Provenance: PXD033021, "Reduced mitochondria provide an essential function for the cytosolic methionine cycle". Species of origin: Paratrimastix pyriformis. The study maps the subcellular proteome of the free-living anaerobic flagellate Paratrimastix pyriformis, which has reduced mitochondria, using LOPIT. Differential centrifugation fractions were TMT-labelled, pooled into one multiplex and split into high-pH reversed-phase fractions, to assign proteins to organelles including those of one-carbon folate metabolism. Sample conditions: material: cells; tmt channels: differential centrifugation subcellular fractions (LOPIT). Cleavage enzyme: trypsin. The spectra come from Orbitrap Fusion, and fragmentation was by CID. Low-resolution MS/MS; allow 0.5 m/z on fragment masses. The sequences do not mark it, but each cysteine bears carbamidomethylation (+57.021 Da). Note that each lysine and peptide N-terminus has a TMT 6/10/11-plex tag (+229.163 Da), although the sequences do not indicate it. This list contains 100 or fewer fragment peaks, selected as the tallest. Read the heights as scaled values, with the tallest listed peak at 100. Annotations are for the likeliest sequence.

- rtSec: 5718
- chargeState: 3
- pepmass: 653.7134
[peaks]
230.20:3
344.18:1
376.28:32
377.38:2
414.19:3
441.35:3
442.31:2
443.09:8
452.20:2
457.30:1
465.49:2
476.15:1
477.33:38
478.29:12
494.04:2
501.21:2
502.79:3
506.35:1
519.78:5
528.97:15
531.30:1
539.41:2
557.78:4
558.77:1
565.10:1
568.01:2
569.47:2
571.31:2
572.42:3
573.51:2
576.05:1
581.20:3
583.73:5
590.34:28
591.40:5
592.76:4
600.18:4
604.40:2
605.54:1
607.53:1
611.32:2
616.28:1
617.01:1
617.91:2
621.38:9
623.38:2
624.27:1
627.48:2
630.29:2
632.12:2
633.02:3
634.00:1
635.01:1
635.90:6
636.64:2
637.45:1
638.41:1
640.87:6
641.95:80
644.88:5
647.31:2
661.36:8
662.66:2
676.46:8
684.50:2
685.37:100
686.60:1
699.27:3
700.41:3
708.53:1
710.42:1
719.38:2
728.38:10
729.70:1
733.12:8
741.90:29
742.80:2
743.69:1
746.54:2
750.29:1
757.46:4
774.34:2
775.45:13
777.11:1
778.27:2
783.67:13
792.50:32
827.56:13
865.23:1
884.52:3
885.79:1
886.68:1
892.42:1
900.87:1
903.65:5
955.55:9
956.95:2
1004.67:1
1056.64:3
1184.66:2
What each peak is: 376.28: y1 +K | 477.33: y2 +T | 590.34: y3 +L | 661.36: y4 +A | 775.45: y5 +N | 903.65: y6 +Q | 502.79: y7++ +T | 728.38: b5 | 827.56: b6 +V | 884.52: b7 +G | 443.09: b7++ | 955.55: b8 +A | 1056.64: b9 +T | 528.97: b9++ | 592.76: b10++ +Q | 685.37: b12++ +NA | 741.90: b13++ +L | 792.50: b14++ +T | 757.46: y5-H2O | 557.78: y9-H2O++ | 519.78: b9-H2O++ | 640.87: b11-H2O++ | 676.46: b12-H2O++ | 733.12: b13-H2O++ | 783.67: b14-H2O++ | 700.41: a5 | 377.38: y1 iso1 | 591.40: y3 iso1
Rank 1: GVDVQVGATQNALTK (very high)
Modified residues: only the fixed ones; Calculated monoisotopic mass: 1958.1202 Da; Cleavages seen: 10 of 14; Observed mass: 1958.118 Da; Residues whose order the peaks leave open: G1-Q5